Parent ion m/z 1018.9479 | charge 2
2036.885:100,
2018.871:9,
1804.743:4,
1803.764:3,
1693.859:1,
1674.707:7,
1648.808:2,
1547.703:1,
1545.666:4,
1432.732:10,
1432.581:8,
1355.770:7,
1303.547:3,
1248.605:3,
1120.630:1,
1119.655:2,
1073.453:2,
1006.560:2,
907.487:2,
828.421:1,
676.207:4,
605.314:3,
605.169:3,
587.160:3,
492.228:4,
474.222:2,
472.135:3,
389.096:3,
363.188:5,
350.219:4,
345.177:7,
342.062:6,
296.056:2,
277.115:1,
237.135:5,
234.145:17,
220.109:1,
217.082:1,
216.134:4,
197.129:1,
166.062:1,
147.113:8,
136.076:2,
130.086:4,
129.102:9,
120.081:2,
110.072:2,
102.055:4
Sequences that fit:
#1 REDHGRGYFEFIEESK and a potassium ion in place of a proton (+37.956 Da), position not fixed by the fragments: 40%
Peaks accounted for:
imm. E	102.06
imm. H	110.07
imm. F	120.08
y1-H2O	129.10
y1-NH3	130.09
imm. Y	136.08
y1	147.11
y2-H2O	216.13
y2	234.15
y3-H2O	345.18
y3	363.19
y4-H2O	474.22
y4	492.23
y5	605.31
b11	1432.58
b12	1545.67
b13	1674.71
b14	1803.76
p	2036.89

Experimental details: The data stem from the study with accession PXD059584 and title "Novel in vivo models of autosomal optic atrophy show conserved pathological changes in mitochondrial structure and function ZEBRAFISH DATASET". The origin of the sample is Danio rerio. Recorded for this sample: material: larval heads. Digestion protease: trypsin. Acquired on Q Exactive. The software merged each recognised isotope cluster into one peak at charge 1.